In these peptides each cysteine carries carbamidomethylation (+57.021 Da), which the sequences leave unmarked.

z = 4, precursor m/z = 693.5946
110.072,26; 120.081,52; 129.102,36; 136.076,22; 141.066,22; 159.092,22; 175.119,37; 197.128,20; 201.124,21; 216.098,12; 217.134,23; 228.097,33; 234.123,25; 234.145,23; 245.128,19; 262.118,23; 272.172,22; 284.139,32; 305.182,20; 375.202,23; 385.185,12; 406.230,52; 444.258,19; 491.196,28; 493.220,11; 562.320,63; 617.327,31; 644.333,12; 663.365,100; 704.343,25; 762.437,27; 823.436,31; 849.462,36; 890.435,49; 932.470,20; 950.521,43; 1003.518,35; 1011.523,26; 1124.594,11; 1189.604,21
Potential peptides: {"GTSPFMDALTANGTTNIQTSVTGVTASK via the M+1 peak": "very likely"}
Modifications: none
Theoretical neutral mass: 2769.3491 Da
Matched intensity: 52%
Cleavages seen: 8 of 27
Residues whose order the peaks leave open: G1-Q18, G23-V24, S27-K28
Peak identities:
120.081 → Imm-F
129.102 → y1-H2O
141.066 → b2-H2O
201.124 → VT internal
216.098 → TN internal
217.134 → PF-CO internal
228.097 → b3-H2O
234.145 → y2
245.128 → PF internal
305.182 → y3
406.230 → y4
491.196 → PFMD internal
562.320 → y6
663.365 → y7
762.437 → y8
849.462 → y9
950.521 → y10

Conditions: The sample under study is from Homo sapiens. For digestion, trypsin was used. Precursors were fragmented using HCD.